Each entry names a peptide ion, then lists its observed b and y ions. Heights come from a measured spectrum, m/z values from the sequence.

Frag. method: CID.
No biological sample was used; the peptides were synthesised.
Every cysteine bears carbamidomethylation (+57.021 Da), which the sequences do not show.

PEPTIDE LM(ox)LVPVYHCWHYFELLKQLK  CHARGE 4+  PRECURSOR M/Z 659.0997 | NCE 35
1504.831 (Intensität 1) y11
1315.633 (Intensität 1) b10
1187.597 (Intensität 9) b18^2+
1181.693 (Intensität 10) y9
1130.590 (Intensität 15) y17^2+
1129.553 (Intensität 1) b9
1059.521 (Intensität 27) b16^2+
1018.630 (Intensität 47) y8
1002.979 (Intensität 24) b15^2+
982.996 (Intensität 118) y14^2+
969.523 (Intensität 5) b8
946.437 (Intensität 25) b14^2+
901.464 (Intensität 85) y13^2+
881.915 (Intensität 14) b13^2+
871.561 (Intensität 45) y7
840.769 (Intensität 304) y19^3+
832.935 (Intensität 59) y12^2+
832.464 (Intensität 59) b7
808.381 (Intensität 31) b12^2+
792.067 (Intensität 999) b18^3+
791.757 (Intensität 999) y18^3+
754.063 (Intensität 547) y17^3+
752.919 (Intensität 60) y11^2+
749.381 (Intensität 16) b17^3+
742.519 (Intensität 28) y6
726.849 (Intensität 70) b11^2+
688.689 (Intensität 21) y15^3+
669.400 (Intensität 28) b6
668.988 (Intensität 2) b15^3+
631.293 (Intensität 126) b14^3+
629.434 (Intensität 57) y5
601.312 (Intensität 90) y13^3+
591.350 (Intensität 74) y9^2+
588.279 (Intensität 74) b13^3+
570.332 (Intensität 15) b5
565.280 (Intensität 29) b9^2+
555.625 (Intensität 13) y12^3+
516.350 (Intensität 32) y4
509.818 (Intensität 21) y8^2+
502.282 (Intensität 3) y11^3+
485.265 (Intensität 32) b8^2+
473.279 (Intensität 88) b4
440.255 (Intensität 4) y10^3+
436.284 (Intensität 8) y7^2+
394.569 (Intensität 2) y9^3+
388.255 (Intensität 41) y3
374.211 (Intensität 136) b3
371.763 (Intensität 28) y6^2+
340.215 (Intensität 3) y8^3+
315.221 (Intensität 11) y5^2+
261.127 (Intensität 161) b2
260.197 (Intensität 16) y2
258.679 (Intensität 1) y4^2+
248.178 (Intensität 1) y6^3+
194.631 (Intensität 1) y3^2+

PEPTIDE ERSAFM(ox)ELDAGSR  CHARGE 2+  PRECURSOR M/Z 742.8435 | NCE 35
1355.637 (Intensität 5) y12
1310.568 (Intensität 31) b12
1223.536 (Intensität 14) b11
1199.536 (Intensität 50) y11
1166.515 (Intensität 16) b10
1112.504 (Intensität 17) y10
1095.478 (Intensität 722) b9
1041.467 (Intensität 26) y9
980.451 (Intensität 25) b8
894.399 (Intensität 28) y8
867.367 (Intensität 47) b7
747.363 (Intensität 17) y7
738.324 (Intensität 1) b6
678.322 (Intensität 555) y12^2+
655.788 (Intensität 15) b12^2+
618.321 (Intensität 114) y6
612.272 (Intensität 25) b11^2+
600.272 (Intensität 19) y11^2+
591.289 (Intensität 20) b5
583.761 (Intensität 10) b10^2+
548.242 (Intensität 11) b9^2+
521.237 (Intensität 7) y9^2+
505.237 (Intensität 42) y5
490.729 (Intensität 16) b8^2+
447.703 (Intensität 2) y8^2+
444.220 (Intensität 11) b4
434.187 (Intensität 5) b7^2+
390.210 (Intensität 999) y4
374.185 (Intensität 9) y7^2+
373.183 (Intensität 53) b3
369.666 (Intensität 13) b6^2+
319.172 (Intensität 19) y3
286.151 (Intensität 29) b2
262.151 (Intensität 9) y2

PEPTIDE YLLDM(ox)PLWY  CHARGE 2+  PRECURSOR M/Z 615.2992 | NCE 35
1066.528 (Intensität 5) y8
1048.517 (Intensität 810) b8
953.444 (Intensität 14) y7
862.438 (Intensität 494) b7
840.360 (Intensität 30) y6
749.354 (Intensität 11) b6
725.333 (Intensität 34) y5
652.301 (Intensität 951) b5
578.297 (Intensität 999) y4
505.266 (Intensität 45) b4
481.245 (Intensität 9) y3
390.239 (Intensität 21) b3
368.160 (Intensität 274) y2
277.155 (Intensität 33) b2
182.081 (Intensität 134) y1

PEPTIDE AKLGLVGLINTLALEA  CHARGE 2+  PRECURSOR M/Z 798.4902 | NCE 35
1396.841 (Intensität 5) y14
1377.883 (Intensität 118) b14
1283.757 (Intensität 21) y13
1264.799 (Intensität 228) b13
1193.762 (Intensität 179) b12
1113.651 (Intensität 39) y11
1080.678 (Intensität 68) b11
1014.583 (Intensität 58) y10
979.630 (Intensität 59) b10
865.587 (Intensität 159) b9
844.477 (Intensität 26) y8
762.972 (Intensität 203) y15^2+
753.966 (Intensität 999) b15^2+
752.503 (Intensität 164) b8
731.393 (Intensität 125) y7
689.445 (Intensität 208) b14^2+
639.419 (Intensität 135) b7
632.903 (Intensität 155) b13^2+
617.350 (Intensität 60) y6
597.384 (Intensität 17) b12^2+
582.397 (Intensität 149) b6
540.842 (Intensität 27) b11^2+
516.303 (Intensität 22) y5
490.319 (Intensität 9) b10^2+
483.329 (Intensität 38) b5
403.219 (Intensität 19) y4
370.245 (Intensität 30) b4
332.182 (Intensität 18) y3
313.223 (Intensität 20) b3

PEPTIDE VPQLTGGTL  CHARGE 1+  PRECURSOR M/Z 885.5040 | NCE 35
786.436 (Intensität 934) y8
754.409 (Intensität 999) b8
689.383 (Intensität 282) y7
653.362 (Intensität 600) b7
596.340 (Intensität 437) b6
561.324 (Intensität 323) y6
539.319 (Intensität 633) b5
448.240 (Intensität 132) y5
438.271 (Intensität 569) b4
347.193 (Intensität 9) y4
325.187 (Intensität 154) b3
290.171 (Intensität 27) y3

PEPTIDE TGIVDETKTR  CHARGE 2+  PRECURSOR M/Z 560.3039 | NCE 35
1018.553 (Intensität 8) y9
961.531 (Intensität 51) y8
945.489 (Intensität 52) b9
848.447 (Intensität 829) y7
844.441 (Intensität 32) b8
749.379 (Intensität 999) y6
716.346 (Intensität 31) b7
634.352 (Intensität 323) y5
615.298 (Intensität 27) b6
509.780 (Intensität 168) y9^2+
505.309 (Intensität 226) y4
486.256 (Intensität 107) b5
481.269 (Intensität 423) y8^2+
473.248 (Intensität 9) b9^2+
424.727 (Intensität 615) y7^2+
404.262 (Intensität 92) y3
375.193 (Intensität 78) y6^2+
371.229 (Intensität 78) b4
317.680 (Intensität 26) y5^2+
276.167 (Intensität 117) y2
272.160 (Intensität 292) b3
175.119 (Intensität 25) y1
159.076 (Intensität 4) b2

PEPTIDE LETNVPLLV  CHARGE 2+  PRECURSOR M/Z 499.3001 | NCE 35
884.509 (Intensität 1) y8
880.514 (Intensität 87) b8
767.430 (Intensität 43) b7
755.466 (Intensität 3) y7
654.419 (Intensität 14) y6
654.346 (Intensität 14) b6
557.293 (Intensität 999) b5
540.376 (Intensität 45) y5
458.225 (Intensität 16) b4
441.307 (Intensität 850) y4
344.254 (Intensität 10) y3
344.182 (Intensität 10) b3
243.134 (Intensität 9) b2
231.170 (Intensität 26) y2

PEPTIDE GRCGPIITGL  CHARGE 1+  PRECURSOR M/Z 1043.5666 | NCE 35
986.545 (Intensität 138) y9
912.472 (Intensität 999) b9
855.451 (Intensität 252) b8
830.444 (Intensität 242) y8
754.403 (Intensität 236) b7
670.413 (Intensität 130) y7
641.319 (Intensität 229) b6
613.392 (Intensität 431) y6
528.235 (Intensität 62) b5
516.339 (Intensität 62) y5
431.182 (Intensität 124) b4
403.255 (Intensität 94) y4
374.160 (Intensität 230) b3

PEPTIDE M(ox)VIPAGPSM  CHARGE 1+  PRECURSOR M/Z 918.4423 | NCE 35
771.407 (Intensität 11) y8
769.391 (Intensität 156) b8
682.359 (Intensität 11) b7
672.339 (Intensität 76) y7
585.307 (Intensität 45) b6
559.254 (Intensität 999) y6
528.285 (Intensität 37) b5
462.202 (Intensität 13) y5
457.248 (Intensität 6) b4
391.165 (Intensität 48) y4
360.195 (Intensität 40) b3
334.143 (Intensität 23) y3

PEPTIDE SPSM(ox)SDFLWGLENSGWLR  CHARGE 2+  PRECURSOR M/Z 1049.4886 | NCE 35
1923.858 (Intensität 26) b17
1913.885 (Intensität 7) y16
1826.853 (Intensität 4) y15
1810.774 (Intensität 9) b16
1679.818 (Intensität 36) y14
1624.695 (Intensität 6) b15
1592.786 (Intensität 30) y13
1567.673 (Intensität 14) b14
1480.641 (Intensität 29) b13
1477.759 (Intensität 68) y12
1366.598 (Intensität 40) b12
1330.690 (Intensität 155) y11
1237.556 (Intensität 80) b11
1217.606 (Intensität 435) y10
1124.472 (Intensität 24) b10
1067.450 (Intensität 104) b9
1031.527 (Intensität 999) y9
1005.973 (Intensität 100) y17^2+
974.505 (Intensität 187) y8
957.446 (Intensität 95) y16^2+
913.930 (Intensität 56) y15^2+
881.371 (Intensität 125) b8
861.421 (Intensität 277) y7
840.412 (Intensität 14) y14^2+
796.896 (Intensität 14) y13^2+
768.287 (Intensität 44) b7
739.383 (Intensität 3) y12^2+
732.379 (Intensität 160) y6
621.218 (Intensität 65) b6
618.336 (Intensität 94) y5
609.307 (Intensität 5) y10^2+
531.304 (Intensität 63) y4
516.267 (Intensität 14) y9^2+
506.192 (Intensität 14) b5
474.282 (Intensität 25) y3
419.159 (Intensität 20) b4

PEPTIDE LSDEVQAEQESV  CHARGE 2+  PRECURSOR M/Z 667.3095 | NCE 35
1220.528 (Intensität 2) y11
1216.533 (Intensität 73) b11
1133.496 (Intensität 3) y10
1129.501 (Intensität 264) b10
1018.469 (Intensität 24) y9
1000.458 (Intensität 182) b9
889.426 (Intensität 187) y8
872.400 (Intensität 999) b8
790.358 (Intensität 968) y7
743.357 (Intensität 653) b7
672.320 (Intensität 118) b6
591.262 (Intensität 509) y5
544.261 (Intensität 748) b5
462.219 (Intensität 680) y4
445.193 (Intensität 220) b4
334.161 (Intensität 70) y3
316.150 (Intensität 62) b3
205.118 (Intensität 59) y2
201.123 (Intensität 6) b2

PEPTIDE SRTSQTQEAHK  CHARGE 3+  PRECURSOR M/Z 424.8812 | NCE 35
989.465 (Intensität 62) b9
789.385 (Intensität 69) b7
713.358 (Intensität 682) y6
661.326 (Intensität 233) b6
612.310 (Intensität 758) y5
563.765 (Intensität 366) b10^2+
560.279 (Intensität 742) b5
515.252 (Intensität 174) y9^2+
484.251 (Intensität 999) y4
432.220 (Intensität 286) b4
395.196 (Intensität 370) b7^2+
355.209 (Intensität 386) y3
345.188 (Intensität 125) b3
331.167 (Intensität 390) b6^2+
284.172 (Intensität 203) y2
280.643 (Intensität 93) b5^2+
244.140 (Intensität 213) b2
173.098 (Intensität 194) b3^2+
147.113 (Intensität 252) y1